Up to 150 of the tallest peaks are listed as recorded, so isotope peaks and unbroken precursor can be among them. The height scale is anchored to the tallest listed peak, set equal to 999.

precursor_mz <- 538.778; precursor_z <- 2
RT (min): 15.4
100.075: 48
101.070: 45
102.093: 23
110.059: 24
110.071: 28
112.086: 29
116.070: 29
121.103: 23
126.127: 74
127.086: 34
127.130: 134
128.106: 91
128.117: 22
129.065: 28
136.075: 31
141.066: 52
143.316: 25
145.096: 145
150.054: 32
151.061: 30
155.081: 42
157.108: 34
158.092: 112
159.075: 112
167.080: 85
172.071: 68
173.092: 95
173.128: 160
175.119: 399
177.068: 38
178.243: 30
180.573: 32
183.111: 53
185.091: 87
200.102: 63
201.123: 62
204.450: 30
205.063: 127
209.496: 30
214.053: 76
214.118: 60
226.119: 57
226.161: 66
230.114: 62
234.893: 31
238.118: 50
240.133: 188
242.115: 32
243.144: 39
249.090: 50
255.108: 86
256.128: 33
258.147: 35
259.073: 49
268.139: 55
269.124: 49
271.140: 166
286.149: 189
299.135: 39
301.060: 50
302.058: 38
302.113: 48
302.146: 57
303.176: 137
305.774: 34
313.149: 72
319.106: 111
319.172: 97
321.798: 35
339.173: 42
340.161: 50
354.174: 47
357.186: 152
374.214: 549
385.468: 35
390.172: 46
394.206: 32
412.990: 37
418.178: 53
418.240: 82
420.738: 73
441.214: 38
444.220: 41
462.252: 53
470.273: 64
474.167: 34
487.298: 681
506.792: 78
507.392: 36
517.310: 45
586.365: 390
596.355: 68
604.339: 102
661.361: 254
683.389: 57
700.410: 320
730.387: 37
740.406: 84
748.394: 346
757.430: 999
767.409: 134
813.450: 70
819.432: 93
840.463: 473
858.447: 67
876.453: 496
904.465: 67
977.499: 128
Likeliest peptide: ATM[+15.9949]GNVIAQR
Confidence: 99%
Runners-up: none close
Protein's organism: Actinosynnema pretiosum
Residues whose order the peaks leave open: A1-T2
Annotated peaks: y(1) = 175.12, y(2) = 303.18, y(3) = 374.21, y(4) = 487.30, y(5) = 586.37, y(6) = 700.41, y(7) = 757.43, y(8) = 904.47, b(2) = 173.09, y(1)-H2O = 157.11, y(1)-NH3 = 158.09, y(2)-NH3 = 286.15, y(3)-NH3 = 357.19, y(4)-NH3 = 470.27, y(6)-NH3 = 683.39, y(7)-NH3 = 740.41, y(8)-CH4SO = 840.46, y(8)-NH3++ = 444.22, b(2)-H2O = 155.08, b(3)-CH4SO = 256.13, b(3)-H2O = 302.11, b(4)-CH4SO = 313.15, b(5)-NH3 = 474.17, a(2) = 145.10, int(GN) = 172.07, int(M[+15.9949]G-CO) = 177.07, int(AQ) = 200.10, int(M[+15.9949]G) = 205.06, int(NV) = 214.12, int(TM[+15.9949]) = 249.09, int(GNV) = 271.14, int(M[+15.9949]GN) = 319.11, int(M[+15.9949]GNV) = 418.18, imm. Q = 101.07, imm. R-NH3 = 112.09
Likely co-fragmented peptide: VTGASGSVVSGR, 2+, precursor 538.79. Ions: b(2) = 201.12, b(3) = 258.15, y(3) = 319.17, y(4) = 418.24, y(5) = 517.31, y(6) = 604.34, y(7) = 661.36, y(8) = 748.39, y(9) = 819.43, y(10) = 876.45, y(11) = 977.50

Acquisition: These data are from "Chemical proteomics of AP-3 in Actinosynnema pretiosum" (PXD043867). Material from Actinosynnema pretiosum was analysed. The study asks which proteins of the ansamitocin P-3 (AP-3) producer Actinosynnema pretiosum bind its own product. Cell lysates were photo-crosslinked with an AP-3-derived diazirine-alkyne probe (QG-YNE) or a control probe lacking AP-3 (dead-YNE), enriched on streptavidin, and compared by TMT 2-plex in three assays with different UV exposure times. The sample: strain: ATCC 31280; material: mycelium cell lysate; genotype: wild type; extract: photoaffinity probe pull-down, streptavidin enrichment; tmt mix: dead-YNE control probe (126) and QG-YNE AP-3 probe (127). Enzyme: trypsin. Setup: Orbitrap Fusion Lumos, HCD.